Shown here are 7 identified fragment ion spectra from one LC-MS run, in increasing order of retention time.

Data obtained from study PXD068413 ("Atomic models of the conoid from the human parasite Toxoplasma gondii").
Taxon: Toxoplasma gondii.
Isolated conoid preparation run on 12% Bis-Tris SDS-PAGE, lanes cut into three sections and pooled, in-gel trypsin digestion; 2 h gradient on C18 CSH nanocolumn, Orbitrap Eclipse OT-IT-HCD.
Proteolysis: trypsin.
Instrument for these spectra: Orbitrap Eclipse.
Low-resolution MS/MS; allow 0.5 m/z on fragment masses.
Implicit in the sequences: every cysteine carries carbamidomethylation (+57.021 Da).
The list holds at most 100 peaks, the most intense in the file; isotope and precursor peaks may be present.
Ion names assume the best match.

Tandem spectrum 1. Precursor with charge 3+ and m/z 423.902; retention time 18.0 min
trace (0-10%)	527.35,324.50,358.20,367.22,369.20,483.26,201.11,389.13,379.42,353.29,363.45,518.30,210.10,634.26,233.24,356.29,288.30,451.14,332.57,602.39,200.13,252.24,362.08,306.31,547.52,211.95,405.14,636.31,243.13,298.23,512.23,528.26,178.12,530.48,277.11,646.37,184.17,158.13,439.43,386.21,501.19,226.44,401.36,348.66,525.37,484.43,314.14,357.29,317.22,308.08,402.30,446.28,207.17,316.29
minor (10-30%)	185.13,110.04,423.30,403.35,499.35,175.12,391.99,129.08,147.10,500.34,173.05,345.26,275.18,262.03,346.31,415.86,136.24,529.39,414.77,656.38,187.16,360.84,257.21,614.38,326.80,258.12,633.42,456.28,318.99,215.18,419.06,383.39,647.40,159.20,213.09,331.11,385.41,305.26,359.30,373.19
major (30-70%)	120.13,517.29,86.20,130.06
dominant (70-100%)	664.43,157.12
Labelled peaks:
86.20  Imm-L/I
129.08  a1 or b2++
157.12  y1-H2O
175.12  y1
345.26  y3
446.28  y4
456.28  b4
517.29  y5
518.30  y5 iso1
527.35  b5
614.38  y6
656.38  b6
Proposed peptide: RVEAAEPATLGR - 99%
Formula: C53H92N18O18; Backbone bonds with an ion: 7 of 11; Source protein: Apicomplexan specific coiled coil protein (TGME49_269330, A0A125YPX2); Protein positions: 216-227; Organism: Toxoplasma gondii

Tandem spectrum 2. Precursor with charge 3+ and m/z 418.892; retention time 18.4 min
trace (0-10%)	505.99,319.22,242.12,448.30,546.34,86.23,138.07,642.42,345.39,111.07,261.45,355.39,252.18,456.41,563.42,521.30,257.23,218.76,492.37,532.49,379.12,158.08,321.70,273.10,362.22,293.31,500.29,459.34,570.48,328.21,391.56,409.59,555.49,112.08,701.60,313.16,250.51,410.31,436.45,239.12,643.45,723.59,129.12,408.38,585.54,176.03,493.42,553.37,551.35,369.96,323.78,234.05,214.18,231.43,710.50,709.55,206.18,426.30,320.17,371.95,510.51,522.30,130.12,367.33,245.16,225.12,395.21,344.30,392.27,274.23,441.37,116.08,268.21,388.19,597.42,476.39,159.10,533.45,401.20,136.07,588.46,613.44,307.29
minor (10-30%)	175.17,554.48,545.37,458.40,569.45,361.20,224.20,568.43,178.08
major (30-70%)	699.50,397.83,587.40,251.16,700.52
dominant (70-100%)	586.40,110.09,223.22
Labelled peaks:
86.23  Imm-L/I
175.17  y1
319.22  y3
344.30  b3
448.30  y4
500.29  b4
505.99  y9++
545.37  y5
546.34  y5 iso1
554.48  y10++
613.44  b5
642.42  y6
643.45  y6 iso1
710.50  b6
Proposed peptide: M[Oxidation]PVRLPPEGSR - 90%
Formula: C53H91N17O16S; Backbone bonds with an ion: 9 of 10; Source protein: Transmembrane protein (TGME49_207170, A0A125YZP0); Protein positions: 98-108; Organism: Toxoplasma gondii

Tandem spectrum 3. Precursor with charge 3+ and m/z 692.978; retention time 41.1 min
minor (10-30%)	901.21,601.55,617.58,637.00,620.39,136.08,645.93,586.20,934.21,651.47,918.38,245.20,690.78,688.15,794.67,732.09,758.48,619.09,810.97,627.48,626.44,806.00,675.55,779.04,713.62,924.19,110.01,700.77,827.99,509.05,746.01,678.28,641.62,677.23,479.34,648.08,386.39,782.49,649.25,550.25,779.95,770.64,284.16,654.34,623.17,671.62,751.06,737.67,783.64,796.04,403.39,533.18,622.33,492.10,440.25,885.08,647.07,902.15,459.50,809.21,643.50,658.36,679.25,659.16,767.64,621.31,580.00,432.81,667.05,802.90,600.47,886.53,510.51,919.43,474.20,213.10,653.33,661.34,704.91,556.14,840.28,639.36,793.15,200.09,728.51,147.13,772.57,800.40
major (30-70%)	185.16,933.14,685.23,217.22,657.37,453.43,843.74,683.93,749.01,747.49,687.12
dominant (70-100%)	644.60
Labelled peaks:
110.01  Imm-H
136.08  Imm-Y
147.13  y1
185.16  a2
213.10  b2
284.16  y2
533.18  y9++
600.47  y5
657.37  y6
687.12  prec-H2O+++
758.48  y7 or y13-H2O++
810.97  y14++
918.38  y8
919.43  y8 iso1
933.14  y16++
Proposed peptide: LVPFSAM[Oxidation]SYM[Oxidation]CTGSQTHK - 99%
Formula: C88H137N23O29S3; Backbone bonds with an ion: 8 of 17; Source protein: phosphatidylserine decarboxylase (TGME49_269920, S8F4I9); Protein positions: 308-325; Organism: Toxoplasma gondii

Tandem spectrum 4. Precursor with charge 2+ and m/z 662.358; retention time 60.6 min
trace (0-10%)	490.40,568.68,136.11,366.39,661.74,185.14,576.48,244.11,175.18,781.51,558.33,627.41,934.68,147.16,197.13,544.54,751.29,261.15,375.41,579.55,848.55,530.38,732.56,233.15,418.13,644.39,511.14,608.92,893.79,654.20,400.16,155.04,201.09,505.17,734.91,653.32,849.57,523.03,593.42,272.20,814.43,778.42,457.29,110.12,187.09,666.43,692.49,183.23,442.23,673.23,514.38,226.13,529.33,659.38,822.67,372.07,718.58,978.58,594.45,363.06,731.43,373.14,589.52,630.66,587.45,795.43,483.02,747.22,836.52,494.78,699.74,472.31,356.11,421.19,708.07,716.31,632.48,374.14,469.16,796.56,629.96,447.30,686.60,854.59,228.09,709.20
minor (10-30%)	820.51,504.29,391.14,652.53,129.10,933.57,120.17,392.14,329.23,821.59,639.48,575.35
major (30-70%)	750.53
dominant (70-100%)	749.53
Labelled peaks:
175.18  y1
226.13  b2-H2O
244.11  b2
329.23  y3
391.14  b3
442.23  y4
504.29  b4
505.17  b4 iso1
558.33  b5-NH3
575.35  b5
644.39  a6
652.53  y6
749.53  y7
750.53  y7 iso1
820.51  y8
821.59  y8 iso1
933.57  y9
934.68  y9 iso1
978.58  b9-NH3
Proposed peptide: NEM[Oxidation]LAPPLLPGR - 99%
Formula: C58H98N16O17S; Backbone bonds with an ion: 8 of 11; Source protein: Uncharacterized protein (TGME49_313270, S8G2W7); Protein positions: 2599-2610; Organism: Toxoplasma gondii

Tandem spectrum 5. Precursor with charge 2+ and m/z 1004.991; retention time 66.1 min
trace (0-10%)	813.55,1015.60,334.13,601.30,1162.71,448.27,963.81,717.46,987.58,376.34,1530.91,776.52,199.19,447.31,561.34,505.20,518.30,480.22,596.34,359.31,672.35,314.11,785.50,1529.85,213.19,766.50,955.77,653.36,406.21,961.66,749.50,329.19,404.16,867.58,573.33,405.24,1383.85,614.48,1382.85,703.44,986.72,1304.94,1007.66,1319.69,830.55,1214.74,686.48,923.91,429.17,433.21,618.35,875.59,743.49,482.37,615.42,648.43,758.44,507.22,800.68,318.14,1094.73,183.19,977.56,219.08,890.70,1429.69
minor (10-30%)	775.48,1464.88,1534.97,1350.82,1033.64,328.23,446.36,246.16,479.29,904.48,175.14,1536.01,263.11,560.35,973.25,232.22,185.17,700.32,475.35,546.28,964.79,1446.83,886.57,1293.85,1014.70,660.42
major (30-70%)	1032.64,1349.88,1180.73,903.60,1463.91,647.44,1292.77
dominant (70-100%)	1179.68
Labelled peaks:
175.14  y1
185.17  a2
213.19  b2
246.16  y2
328.23  b3
359.31  y3
446.36  y4
475.35  b4
518.30  a5
546.28  b5
560.35  y5
561.34  y5 iso1
647.44  y6
648.43  y6 iso1
660.42  b6
700.32  b7-NH3
717.46  b7
758.44  y7-NH3
775.48  y7
776.52  y7 iso1
813.55  b8-NH3
830.55  b8
886.57  y8-NH3
903.60  y8
904.48  y8 iso1
955.77  y17++
977.56  b9
1032.64  y9
1033.64  y9 iso1
1162.71  y10-NH3
1179.68  y10
1180.73  y10 iso1
1292.77  y11
1293.85  y11 iso1
1349.88  y12
1350.82  y12 iso1
1446.83  y13-NH3
1463.91  y13
1464.88  y13 iso1
1534.97  y14
1536.01  y14 iso1
Proposed peptide: VLDM[Oxidation]ANGLFEQQSNSLAR - 99%
Formula: C84H137N25O30S; Backbone bonds with an ion: 17 of 17; Source protein: GOLD domain-containing protein (TGME49_237250, S8EZI3); Protein positions: 195-212; Organism: Toxoplasma gondii

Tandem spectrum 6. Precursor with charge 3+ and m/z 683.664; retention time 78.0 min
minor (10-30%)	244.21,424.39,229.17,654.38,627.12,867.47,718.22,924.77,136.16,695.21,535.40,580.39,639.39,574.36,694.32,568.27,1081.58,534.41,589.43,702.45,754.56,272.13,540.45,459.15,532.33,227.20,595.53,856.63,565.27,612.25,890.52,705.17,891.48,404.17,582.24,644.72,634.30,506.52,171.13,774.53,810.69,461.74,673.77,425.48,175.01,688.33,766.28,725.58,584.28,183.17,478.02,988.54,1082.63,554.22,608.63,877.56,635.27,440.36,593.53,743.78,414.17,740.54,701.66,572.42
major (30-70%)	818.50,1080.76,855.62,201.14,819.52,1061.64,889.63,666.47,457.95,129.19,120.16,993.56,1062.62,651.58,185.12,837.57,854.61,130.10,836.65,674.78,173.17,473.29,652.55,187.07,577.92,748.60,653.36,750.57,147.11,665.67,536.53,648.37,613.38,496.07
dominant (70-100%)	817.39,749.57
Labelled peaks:
120.16  Imm-F
129.19  a1 or y1-H2O
147.11  y1
244.21  a2
272.13  b2
440.36  b4-H2O
457.95  b8++
674.78  y13++
702.45  b6
817.39  b7
889.63  y9 or y17++
988.54  y10
1061.64  b9
1062.62  b9 iso1
Proposed peptide: RDDAEDDPFVASDVASVLK - 99%
Formula: C87H137N23O34; Backbone bonds with an ion: 6 of 18; Source protein: Redoxin domain-containing protein (TGME49_286630, A0A125YMB2); Protein positions: 263-281; Organism: Toxoplasma gondii

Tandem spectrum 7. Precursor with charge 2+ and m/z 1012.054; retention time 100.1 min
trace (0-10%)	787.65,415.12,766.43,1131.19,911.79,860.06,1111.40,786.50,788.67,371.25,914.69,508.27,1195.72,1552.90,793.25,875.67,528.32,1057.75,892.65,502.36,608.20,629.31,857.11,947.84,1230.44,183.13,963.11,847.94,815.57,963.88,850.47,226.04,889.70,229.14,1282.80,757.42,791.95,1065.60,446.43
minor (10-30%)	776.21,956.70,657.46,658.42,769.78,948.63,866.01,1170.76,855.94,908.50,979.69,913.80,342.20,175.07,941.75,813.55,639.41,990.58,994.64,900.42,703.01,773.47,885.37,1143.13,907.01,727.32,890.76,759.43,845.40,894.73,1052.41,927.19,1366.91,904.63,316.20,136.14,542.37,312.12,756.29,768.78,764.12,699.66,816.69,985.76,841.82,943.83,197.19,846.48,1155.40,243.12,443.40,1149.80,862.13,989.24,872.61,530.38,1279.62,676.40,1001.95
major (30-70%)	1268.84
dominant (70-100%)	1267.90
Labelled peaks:
175.07  y1
243.12  b2
342.20  b3
443.40  a4
502.36  y4
542.37  b5
639.41  b6-H2O
657.46  b6
756.29  b7
947.84  y17++
948.63  b9-H2O
956.70  y8
1057.75  y9
1170.76  y10
1267.90  y11
1268.84  y11 iso1
1366.91  y12
1552.90  y14
Proposed peptide: ELVEADVPITPELDTLIR - 99%
Formula: C90H151N21O31; Backbone bonds with an ion: 12 of 17; Source protein: Uncharacterized protein (TGME49_246720, A0A125YIW9); Protein positions: 337-354; Organism: Toxoplasma gondii